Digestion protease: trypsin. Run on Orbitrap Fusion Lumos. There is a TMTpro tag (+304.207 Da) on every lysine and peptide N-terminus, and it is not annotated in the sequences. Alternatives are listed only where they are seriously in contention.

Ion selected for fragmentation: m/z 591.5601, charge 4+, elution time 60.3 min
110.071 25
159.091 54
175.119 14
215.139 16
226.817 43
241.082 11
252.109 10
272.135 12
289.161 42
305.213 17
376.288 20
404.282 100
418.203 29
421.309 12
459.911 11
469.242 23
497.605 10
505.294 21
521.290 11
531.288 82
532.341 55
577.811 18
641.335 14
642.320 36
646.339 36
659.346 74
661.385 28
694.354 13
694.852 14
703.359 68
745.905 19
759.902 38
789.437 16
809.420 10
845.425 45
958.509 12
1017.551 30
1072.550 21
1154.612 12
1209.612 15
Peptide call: VQEQLDHHNLWQLENR, very strong, 99%
Modifications: only the fixed ones
Order not shown by the fragments: L5-D6
Assigned peaks: 404.28 (b1+), 531.29 (y4+), 659.35 (y5+), 703.36 (b9++), 532.34 (b2+), 159.09 (imm(W)), 845.43 (y6+), 289.16 (y2+), 759.90 (b10++), 642.32 (y5-NH3+), 646.34 (b8++), 1017.55 (b6+), 418.20 (y3+), 661.39 (b3+), 110.07 (imm(H)), 469.24 (b9+++), 1072.55 (y8+), 376.29 (a1+), 577.81 (b7++), 305.21 (whole tag), 789.44 (b4+), 1209.61 (y9+), 175.12 (y1+), 641.34 (y5-H2O+), 694.85 (b9-NH3++), 694.35 (b9-H2O++), 958.51 (y7+), 272.14 (y2-NH3+), 1154.61 (b7+), 252.11 (int. HN)